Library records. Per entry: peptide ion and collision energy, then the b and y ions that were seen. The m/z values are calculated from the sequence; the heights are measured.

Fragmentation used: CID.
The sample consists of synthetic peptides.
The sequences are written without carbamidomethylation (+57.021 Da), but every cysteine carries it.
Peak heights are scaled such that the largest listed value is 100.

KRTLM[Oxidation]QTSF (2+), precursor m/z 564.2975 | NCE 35
#1 166.086 | 5 "y1"
#2 250.171 | 1 "b4^2"
#3 253.118 | 18 "y2"
#4 285.203 | 10 "b2"
#5 323.689 | 2 "b5^2"
#6 354.166 | 8 "y3"
#7 386.251 | 3 "b3"
#8 387.718 | 5 "b6^2"
#9 438.242 | 38 "b7^2"
#10 481.758 | 100 "b8^2"
#11 499.335 | 15 "b4"
#12 500.250 | 8 "y8^2"
#13 629.260 | 9 "y5"
#14 646.370 | 28 "b5"
#15 742.344 | 2 "y6"
#16 774.429 | 25 "b6"
#17 843.392 | 3 "y7"
#18 875.477 | 13 "b7"
#19 962.509 | 3 "b8"
#20 999.493 | 11 "y8"

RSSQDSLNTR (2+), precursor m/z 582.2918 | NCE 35
#1 175.119 | 1 "y1"
#2 244.140 | 7 "b2"
#3 276.167 | 1 "y2"
#4 331.149 | 1 "b6^2"
#5 331.172 | 1 "b3"
#6 353.180 | 3 "y6^2"
#7 387.691 | 3 "b7^2"
#8 390.210 | 1 "y3"
#9 417.209 | 1 "y7^2"
#10 444.712 | 2 "b8^2"
#11 460.725 | 1 "y8^2"
#12 495.236 | 3 "b9^2"
#13 503.294 | 3 "y4"
#14 504.241 | 1 "y9^2"
#15 574.258 | 100 "b5"
#16 590.326 | 1 "y5"
#17 661.290 | 2 "b6"
#18 705.353 | 1 "y6"
#19 774.374 | 3 "b7"
#20 833.411 | 16 "y7"
#21 888.417 | 1 "b8"
#22 920.443 | 3 "y8"
#23 989.465 | 3 "b9"
#24 1007.475 | 4 "y9"

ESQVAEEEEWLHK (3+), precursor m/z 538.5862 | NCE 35
#1 199.132 | 1 "y3^2"
#2 217.082 | 1 "b2"
#3 284.172 | 1 "y2"
#4 292.171 | 1 "y4^2"
#5 345.140 | 1 "b3"
#6 356.692 | 1 "y5^2"
#7 397.256 | 1 "y3"
#8 421.214 | 1 "y6^2"
#9 444.209 | 1 "b4"
#10 485.735 | 3 "y7^2"
#11 515.246 | 1 "b5"
#12 550.256 | 7 "y8^2"
#13 583.335 | 1 "y4"
#14 585.775 | 100 "y9^2"
#15 635.309 | 25 "y10^2"
#16 644.289 | 1 "b6"
#17 699.338 | 3 "y11^2"
#18 712.378 | 1 "y5"
#19 734.323 | 1 "b12^2"
#20 742.854 | 1 "y12^2"
#21 773.331 | 1 "b7"
#22 841.420 | 1 "y6"
#23 970.463 | 1 "y7"
#24 1031.416 | 1 "b9"
#25 1217.496 | 1 "b10"

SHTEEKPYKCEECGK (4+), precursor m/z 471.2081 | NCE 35
#1 147.113 | 2 "y1"
#2 204.134 | 6 "y2"
#3 225.098 | 30 "b2"
#4 228.098 | 2 "b4^2"
#5 238.114 | 2 "b6^3"
#6 270.464 | 5 "b7^3"
#7 304.130 | 2 "y7^3"
#8 311.629 | 2 "y5^2"
#9 324.819 | 1 "b8^3"
#10 326.146 | 2 "b3"
#11 364.165 | 18 "y3"
#12 367.517 | 2 "b9^3"
#13 390.835 | 34 "y9^3"
#14 405.193 | 7 "b7^2"
#15 420.861 | 6 "b10^3"
#16 433.534 | 15 "y10^3"
#17 455.188 | 81 "b4"
#18 476.548 | 1 "y11^3"
#19 493.208 | 11 "y4"
#20 506.889 | 11 "b12^3"
#21 519.562 | 6 "y12^3"
#22 537.223 | 24 "y8^2"
#23 550.772 | 8 "b9^2"
#24 553.245 | 51 "y13^3"
#25 584.231 | 29 "b5"
#26 585.750 | 100 "y9^2"
#27 622.250 | 16 "y5"
#28 630.788 | 6 "b10^2"
#29 649.797 | 7 "y10^2"
#30 695.309 | 3 "b11^2"
#31 712.326 | 8 "b6"
#32 714.318 | 12 "y11^2"
#33 778.840 | 2 "y12^2"
#34 782.281 | 3 "y6"
#35 809.379 | 1 "b7"
#36 829.363 | 3 "y13^2"
#37 910.376 | 2 "y7"
#38 1073.439 | 1 "y8"
#39 1170.492 | 1 "y9"

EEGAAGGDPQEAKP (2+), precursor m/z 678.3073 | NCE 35
#1 244.166 | 22 "y2"
#2 259.092 | 3 "b2"
#3 315.203 | 9 "y3"
#4 316.114 | 3 "b3"
#5 387.151 | 5 "b4"
#6 421.206 | 1 "y8^2"
#7 444.245 | 10 "y4"
#8 458.188 | 13 "b5"
#9 485.235 | 2 "y10^2"
#10 515.210 | 4 "b6"
#11 520.754 | 3 "y11^2"
#12 549.265 | 6 "y12^2"
#13 572.231 | 4 "b7"
#14 572.304 | 4 "y5"
#15 613.786 | 2 "y13^2"
#16 620.776 | 12 "b13^2"
#17 669.357 | 58 "y6"
#18 687.258 | 13 "b8"
#19 784.311 | 17 "b9"
#20 784.384 | 17 "y7"
#21 841.405 | 25 "y8"
#22 898.427 | 100 "y9"
#23 912.369 | 11 "b10"
#24 969.464 | 48 "y10"
#25 1040.501 | 4 "y11"
#26 1041.412 | 22 "b11"
#27 1097.522 | 12 "y12"
#28 1112.449 | 85 "b12"
#29 1240.544 | 11 "b13"

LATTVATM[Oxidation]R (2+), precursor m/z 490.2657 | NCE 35
#1 175.119 | 6 "y1"
#2 185.128 | 27 "b2"
#3 247.623 | 1 "y4^2"
#4 286.176 | 23 "b3"
#5 297.157 | 2 "y5^2"
#6 322.154 | 17 "y2"
#7 347.681 | 2 "y6^2"
#8 387.224 | 12 "b4"
#9 398.205 | 88 "y7^2"
#10 423.202 | 60 "y3"
#11 433.724 | 5 "y8^2"
#12 494.239 | 8 "y4"
#13 557.329 | 22 "b6"
#14 593.308 | 77 "y5"
#15 658.377 | 5 "b7"
#16 694.355 | 59 "y6"
#17 795.403 | 100 "y7"
#18 805.412 | 3 "b8"
#19 866.440 | 7 "y8"

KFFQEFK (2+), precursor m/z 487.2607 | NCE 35
#1 147.113 | 3 "y1"
#2 276.145 | 11 "y4^2"
#3 276.152 | 11 "b4^2"
#4 276.171 | 11 "b2"
#5 294.181 | 51 "y2"
#6 340.674 | 1 "b5^2"
#7 349.679 | 1 "y5^2"
#8 414.208 | 1 "b6^2"
#9 423.213 | 5 "y6^2"
#10 423.224 | 5 "y3"
#11 423.239 | 5 "b3"
#12 551.282 | 4 "y4"
#13 551.298 | 4 "b4"
#14 680.340 | 46 "b5"
#15 698.351 | 41 "y5"
#16 827.409 | 12 "b6"
#17 845.419 | 100 "y6"

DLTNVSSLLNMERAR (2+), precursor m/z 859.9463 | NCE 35
#1 246.156 | 1 "y2"
#2 330.166 | 1 "b3"
#3 402.257 | 6 "y3"
#4 444.209 | 2 "b4"
#5 445.237 | 1 "y7^2"
#6 501.779 | 2 "y8^2"
#7 531.300 | 2 "y4"
#8 543.277 | 5 "b5"
#9 545.295 | 3 "y9^2"
#10 588.811 | 3 "y10^2"
#11 630.309 | 2 "b6"
#12 638.346 | 3 "y11^2"
#13 662.340 | 2 "y5"
#14 695.367 | 8 "y12^2"
#15 717.341 | 4 "b7"
#16 737.372 | 5 "b13^2"
#17 745.891 | 9 "y13^2"
#18 776.383 | 6 "y6"
#19 802.433 | 100 "y14^2"
#20 830.425 | 8 "b8"
#21 889.467 | 3 "y7"
#22 943.509 | 2 "b9"
#23 1002.551 | 3 "y8"
#24 1057.552 | 2 "b10"
#25 1089.583 | 2 "y9"
#26 1176.615 | 5 "y10"
#27 1188.593 | 2 "b11"
#28 1275.684 | 1 "y11"
#29 1317.635 | 1 "b12"
#30 1389.727 | 1 "y12"
#31 1473.737 | 3 "b13"
#32 1490.774 | 1 "y13"
#33 1544.774 | 5 "b14"

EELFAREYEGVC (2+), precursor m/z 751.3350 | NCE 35
#1 259.092 | 2 "b2"
#2 278.117 | 3 "y2"
#3 335.138 | 16 "y3"
#4 372.177 | 3 "b3"
#5 373.695 | 1 "b6^2"
#6 438.217 | 1 "b7^2"
#7 464.181 | 10 "y4"
#8 492.216 | 1 "y8^2"
#9 519.245 | 3 "b4"
#10 565.750 | 1 "y9^2"
#11 584.269 | 2 "b9^2"
#12 590.282 | 3 "b5"
#13 612.780 | 12 "b10^2"
#14 622.292 | 6 "y10^2"
#15 627.244 | 6 "y5"
#16 662.314 | 39 "b11^2"
#17 746.383 | 1 "b6"
#18 756.287 | 1 "y6"
#19 875.426 | 6 "b7"
#20 912.388 | 11 "y7"
#21 983.425 | 13 "y8"
#22 1038.489 | 22 "b8"
#23 1130.494 | 10 "y9"
#24 1167.532 | 31 "b9"
#25 1224.553 | 7 "b10"
#26 1243.578 | 2 "y10"
#27 1323.622 | 100 "b11"
#28 1372.620 | 1 "y11"

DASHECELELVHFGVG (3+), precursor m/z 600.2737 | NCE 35
#1 175.108 | 1 "y2"
#2 187.071 | 2 "b2"
#3 206.085 | 1 "b4^2"
#4 232.129 | 1 "y3"
#5 274.103 | 1 "b3"
#6 308.166 | 1 "y6^2"
#7 350.621 | 1 "b6^2"
#8 364.708 | 3 "y7^2"
#9 379.198 | 5 "y4"
#10 411.162 | 2 "b4"
#11 415.143 | 3 "b7^2"
#12 429.229 | 3 "y8^2"
#13 471.685 | 10 "b8^2"
#14 516.257 | 8 "y5"
#15 536.206 | 22 "b9^2"
#16 540.205 | 9 "b5"
#17 550.293 | 6 "y10^2"
#18 592.748 | 2 "b10^2"
#19 615.325 | 13 "y6"
#20 630.308 | 1 "y11^2"
#21 642.282 | 11 "b11^2"
#22 694.829 | 1 "y12^2"
#23 700.236 | 2 "b6"
#24 710.812 | 21 "b12^2"
#25 728.409 | 10 "y7"
#26 784.346 | 6 "b13^2"
#27 806.875 | 2 "y14^2"
#28 812.857 | 100 "b14^2"
#29 829.278 | 4 "b7"
#30 842.393 | 2 "y15^2"
#31 857.452 | 8 "y8"
#32 862.391 | 43 "b15^2"
#33 942.362 | 3 "b8"
#34 970.536 | 1 "y9"
#35 1071.405 | 3 "b9"
#36 1099.578 | 1 "y10"
#37 1184.489 | 1 "b10"
#38 1259.609 | 1 "y11"
#39 1283.557 | 1 "b11"

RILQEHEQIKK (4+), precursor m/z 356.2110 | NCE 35
#1 130.102 | 11 "y3^3"
#2 135.600 | 1 "b2^2"
#3 138.108 | 1 "y2^2"
#4 147.113 | 14 "y1"
#5 172.788 | 1 "y4^3"
#6 192.142 | 3 "b3^2"
#7 194.650 | 4 "y3^2"
#8 215.803 | 1 "y5^3"
#9 256.171 | 7 "b4^2"
#10 259.817 | 1 "b6^3"
#11 261.489 | 24 "y6^3"
#12 270.192 | 87 "b2"
#13 275.208 | 7 "y2"
#14 302.831 | 4 "b7^3"
#15 304.503 | 2 "y7^3"
#16 320.692 | 2 "b5^2"
#17 323.200 | 8 "y5^2"
#18 383.212 | 47 "b9^3"
#19 383.277 | 47 "b3"
#20 384.884 | 7 "y9^3"
#21 388.292 | 4 "y3"
#22 389.222 | 9 "b6^2"
#23 391.730 | 58 "y6^2"
#24 425.910 | 19 "b10^3"
#25 453.743 | 6 "b7^2"
#26 456.251 | 42 "y7^2"
#27 511.335 | 100 "b4"
#28 516.350 | 3 "y4"
#29 517.773 | 19 "b8^2"
#30 520.280 | 20 "y8^2"
#31 574.315 | 4 "b9^2"
#32 576.822 | 3 "y9^2"
#33 638.362 | 1 "b10^2"
#34 640.378 | 6 "b5"
#35 645.393 | 4 "y5"
#36 777.437 | 1 "b6"
#37 782.452 | 1 "y6"

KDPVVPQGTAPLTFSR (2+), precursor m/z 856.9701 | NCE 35
#1 244.129 | 2 "b2"
#2 262.151 | 1 "y2"
#3 341.182 | 1 "b3"
#4 409.219 | 1 "y3"
#5 411.229 | 3 "b8^2"
#6 440.250 | 2 "b4"
#7 475.259 | 1 "y9^2"
#8 497.272 | 1 "b10^2"
#9 510.267 | 1 "y4"
#10 539.288 | 23 "y10^2"
#11 539.319 | 23 "b5"
#12 587.814 | 14 "y11^2"
#13 602.340 | 1 "b12^2"
#14 623.351 | 1 "y5"
#15 636.372 | 1 "b6"
#16 637.349 | 4 "y12^2"
#17 652.864 | 1 "b13^2"
#18 720.404 | 5 "y6"
#19 735.409 | 22 "y14^2"
#20 764.430 | 1 "b7"
#21 769.914 | 1 "b15^2"
#22 791.441 | 3 "y7"
#23 792.923 | 2 "y15^2"
#24 821.452 | 1 "b8"
#25 892.489 | 2 "y8"
#26 922.499 | 1 "b9"
#27 949.510 | 5 "y9"
#28 993.536 | 2 "b10"
#29 1077.569 | 1 "y10"
#30 1174.621 | 100 "y11"
#31 1203.673 | 1 "b12"
#32 1273.690 | 7 "y12"
#33 1304.721 | 1 "b13"
#34 1372.758 | 1 "y13"
#35 1451.789 | 1 "b14"
#36 1469.811 | 4 "y14"
#37 1538.821 | 1 "b15"
#38 1584.838 | 1 "y15"

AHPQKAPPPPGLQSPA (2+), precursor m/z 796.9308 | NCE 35
#1 274.140 | 1 "y3"
#2 306.156 | 1 "b3"
#3 402.198 | 1 "y4"
#4 414.230 | 1 "b8^2"
#5 434.215 | 1 "b4"
#6 511.283 | 1 "b10^2"
#7 515.282 | 1 "y5"
#8 539.793 | 1 "b11^2"
#9 562.310 | 3 "b5"
#10 572.304 | 1 "y6"
#11 580.327 | 1 "y12^2"
#12 596.335 | 1 "b12^2"
#13 633.347 | 7 "b6"
#14 644.356 | 1 "y13^2"
#15 660.365 | 12 "b13^2"
#16 669.357 | 4 "y7"
#17 692.883 | 100 "y14^2"
#18 703.881 | 35 "b14^2"
#19 730.399 | 4 "b7"
#20 752.407 | 5 "b15^2"
#21 761.412 | 3 "y15^2"
#22 766.409 | 7 "y8"
#23 827.452 | 2 "b8"
#24 863.462 | 7 "y9"
#25 924.505 | 2 "b9"
#26 960.515 | 27 "y10"
#27 1021.558 | 1 "b10"
#28 1031.552 | 5 "y11"
#29 1078.579 | 1 "b11"
#30 1159.647 | 3 "y12"
#31 1191.663 | 3 "b12"
#32 1287.706 | 1 "y13"
#33 1319.722 | 2 "b13"
#34 1384.758 | 11 "y14"
#35 1406.754 | 2 "b14"